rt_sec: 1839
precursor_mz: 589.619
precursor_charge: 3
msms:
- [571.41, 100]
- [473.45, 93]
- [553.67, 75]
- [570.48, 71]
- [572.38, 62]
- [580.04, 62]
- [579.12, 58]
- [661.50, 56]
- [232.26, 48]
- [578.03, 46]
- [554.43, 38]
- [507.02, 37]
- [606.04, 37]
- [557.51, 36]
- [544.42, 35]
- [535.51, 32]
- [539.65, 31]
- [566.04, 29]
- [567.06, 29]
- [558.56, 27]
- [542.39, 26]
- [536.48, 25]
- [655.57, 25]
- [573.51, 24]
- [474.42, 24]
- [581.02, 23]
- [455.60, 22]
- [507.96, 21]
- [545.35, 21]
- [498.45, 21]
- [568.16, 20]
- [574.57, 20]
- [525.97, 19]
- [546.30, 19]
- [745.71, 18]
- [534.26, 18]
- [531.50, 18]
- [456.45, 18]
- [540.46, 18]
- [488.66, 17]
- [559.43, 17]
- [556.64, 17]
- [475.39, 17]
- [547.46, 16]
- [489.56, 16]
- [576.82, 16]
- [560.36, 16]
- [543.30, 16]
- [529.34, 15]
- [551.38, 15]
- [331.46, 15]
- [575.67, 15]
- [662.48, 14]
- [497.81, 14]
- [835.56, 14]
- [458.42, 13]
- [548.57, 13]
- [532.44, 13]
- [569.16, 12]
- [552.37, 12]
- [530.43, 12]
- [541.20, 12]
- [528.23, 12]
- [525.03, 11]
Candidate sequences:
1. TKEVVC(+57.02)TNC(+71.04)PTGTTGK: 0.40
Neutral mass: 1765.835 Da
Annotated peaks: y5 2+ = 232.26, y7 = 661.50, y10 2+ = 525.97, y11 2+ = 606.04, y12 2+ = 655.57, b5 = 557.51, b9 2+ = 553.67, y7 isotope = 662.48

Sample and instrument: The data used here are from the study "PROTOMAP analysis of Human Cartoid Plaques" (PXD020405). This sample is of Homo sapiens origin. The sample: material: carotid atherosclerotic plaque tissue; clinical group: carotid atherosclerosis; method: SDS-PAGE in-gel tryptic digest, label-free LC-MS/MS; fraction: gel band 2. Proteins were subjected to digestion with trypsin. The fragments were produced by CID. Fragment m/z values are accurate only to about 0.5.